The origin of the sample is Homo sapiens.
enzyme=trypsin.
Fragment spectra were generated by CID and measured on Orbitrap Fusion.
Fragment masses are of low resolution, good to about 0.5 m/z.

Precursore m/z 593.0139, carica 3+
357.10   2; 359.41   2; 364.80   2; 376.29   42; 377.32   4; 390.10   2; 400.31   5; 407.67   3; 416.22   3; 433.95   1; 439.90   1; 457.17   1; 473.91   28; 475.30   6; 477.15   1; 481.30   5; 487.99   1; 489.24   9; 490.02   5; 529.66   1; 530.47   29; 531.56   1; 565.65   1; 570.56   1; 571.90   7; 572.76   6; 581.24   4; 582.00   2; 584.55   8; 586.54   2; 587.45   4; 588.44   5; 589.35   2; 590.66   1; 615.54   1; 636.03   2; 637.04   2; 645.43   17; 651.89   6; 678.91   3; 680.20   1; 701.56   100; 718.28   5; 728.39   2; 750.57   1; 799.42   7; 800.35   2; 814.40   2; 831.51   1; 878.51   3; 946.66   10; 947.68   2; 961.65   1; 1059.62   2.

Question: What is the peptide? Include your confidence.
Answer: [+229.1629]-EQQLAFLENVK[+229.1629] (99%)

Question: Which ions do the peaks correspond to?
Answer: 701.56 b10^2+, 376.29 y1, 530.47 b7^2+, 473.91 b6^2+, 946.66 b6, 799.42 b5, 475.30 y2, 651.89 b9^2+, 718.28 y4, 400.31 b5^2+, 377.32 y1 M+1, 416.22 y5^2+, 947.68 b6 M+1, 800.35 b5 M+1, 1059.62 b7, 831.51 y5

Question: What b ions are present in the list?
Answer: b5, b6, b7, b9 and b10.

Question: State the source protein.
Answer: Exophilin-5 (EXPH5, Q8NEV8), residues 1892 to 1902.